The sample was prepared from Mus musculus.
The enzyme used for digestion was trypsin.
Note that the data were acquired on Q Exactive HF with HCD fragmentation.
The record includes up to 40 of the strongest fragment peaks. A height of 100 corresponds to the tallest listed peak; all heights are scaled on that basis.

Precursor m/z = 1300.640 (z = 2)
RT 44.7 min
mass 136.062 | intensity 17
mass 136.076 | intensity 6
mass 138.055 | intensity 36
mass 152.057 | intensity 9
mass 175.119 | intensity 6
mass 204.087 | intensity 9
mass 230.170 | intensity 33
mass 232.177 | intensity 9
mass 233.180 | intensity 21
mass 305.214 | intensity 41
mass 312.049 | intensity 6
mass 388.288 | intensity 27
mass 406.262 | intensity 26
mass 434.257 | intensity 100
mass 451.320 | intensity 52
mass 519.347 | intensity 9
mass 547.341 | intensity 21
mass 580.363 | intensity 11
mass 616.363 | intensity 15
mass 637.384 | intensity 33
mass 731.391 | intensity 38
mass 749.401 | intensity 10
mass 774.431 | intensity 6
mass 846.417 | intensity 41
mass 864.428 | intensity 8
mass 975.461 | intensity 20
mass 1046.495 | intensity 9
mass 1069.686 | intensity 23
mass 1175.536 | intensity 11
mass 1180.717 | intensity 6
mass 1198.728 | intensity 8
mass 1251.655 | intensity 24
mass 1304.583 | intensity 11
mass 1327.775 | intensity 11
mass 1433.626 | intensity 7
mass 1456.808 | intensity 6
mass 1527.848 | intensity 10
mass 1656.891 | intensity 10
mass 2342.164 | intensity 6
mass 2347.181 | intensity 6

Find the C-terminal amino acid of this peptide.
K, that is, lysine.

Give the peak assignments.
451.320  y1 +K[+304.2071]
580.363  y2 +E
637.384  y3 +G
1069.686  y4 +K[+304.2071]
1198.728  y5 +E
1327.775  y6 +E
1456.808  y7 +E
1527.848  y8 +A
1656.891  y9 +E
434.257  b1 +[+304.2071]-E
547.341  b2 +I
1180.717  y5-18
616.363  b3-98
731.391  b4-98
846.417  b5-98
975.461  b6-98
1046.495  b7-98
1175.536  b8-98
1304.583  b9-98
1433.626  b10-98
406.262  a1
519.347  a2
1251.655  parent-98^2+
305.214  cleaved tag

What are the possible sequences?
[+304.2071]-EIS[+79.9663]DDEAEEEK[+304.2071]GEK[+304.2071], 99%